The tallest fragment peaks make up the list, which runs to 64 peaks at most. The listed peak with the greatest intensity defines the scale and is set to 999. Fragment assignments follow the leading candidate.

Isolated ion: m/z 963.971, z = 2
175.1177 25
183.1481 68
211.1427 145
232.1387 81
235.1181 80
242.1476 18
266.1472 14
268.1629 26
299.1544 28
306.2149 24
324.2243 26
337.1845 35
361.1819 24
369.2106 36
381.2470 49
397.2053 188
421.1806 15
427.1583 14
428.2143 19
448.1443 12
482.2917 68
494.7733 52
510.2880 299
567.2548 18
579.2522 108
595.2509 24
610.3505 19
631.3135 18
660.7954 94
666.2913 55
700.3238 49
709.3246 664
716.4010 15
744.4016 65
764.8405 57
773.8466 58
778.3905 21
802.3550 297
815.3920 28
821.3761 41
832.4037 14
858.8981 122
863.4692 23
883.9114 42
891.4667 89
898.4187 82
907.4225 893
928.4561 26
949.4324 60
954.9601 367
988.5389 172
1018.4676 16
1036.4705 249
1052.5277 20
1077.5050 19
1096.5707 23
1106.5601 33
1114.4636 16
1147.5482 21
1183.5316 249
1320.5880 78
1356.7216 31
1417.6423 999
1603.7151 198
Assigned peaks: 175.1177 [y1], 183.1481 [a2], 211.1427 [b2], 232.1387 [y2], 235.1181 [int(PH)], 242.1476 [int(QL)], 268.1629 [int(PIG)], 306.2149 [b3-H2O], 324.2243 [b3], 361.1819 [y3], 381.2470 [b4], 397.2053 [int(PIGE)], 421.1806 [int(GEPH)], 482.2917 [a5], 510.2880 [b5], 579.2522 [y5], 631.3135 [int(PIGEPH)], 660.7954 [y11^2], 700.3238 [y12-H2O^2], 709.3246 [y12^2], 716.4010 [a7], 744.4016 [b7], 764.8405 [y13-H2O^2], 773.8466 [y13^2], 802.3550 [y14^2], 821.3761 [y7], 858.8981 [y15^2], 863.4692 [a8], 891.4667 [b8], 898.4187 [y16-H2O^2], 907.4225 [y16^2], 949.4324 [y8], 954.9601 [precursor-H2O^2], 1036.4705 [y9], 1106.5601 [b10], 1183.5316 [y10], 1320.5880 [y11], 1417.6423 [y12], 1603.7151 [y14]
Candidate sequences:
1) IPIGEPHFSQLESMEGR [99%]
Calculated mass: 1925.9305 Da; Intensity explained: 89%; Precursor neutral mass: 1925.927 Da

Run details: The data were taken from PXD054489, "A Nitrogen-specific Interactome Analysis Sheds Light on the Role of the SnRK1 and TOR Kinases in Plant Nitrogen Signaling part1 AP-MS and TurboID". Species: Arabidopsis thaliana. Recorded for this sample: strain: PSB-D cell culture; material: cell suspension culture cells. Cleavage enzyme: trypsin. MS/MS acquired on Q Exactive.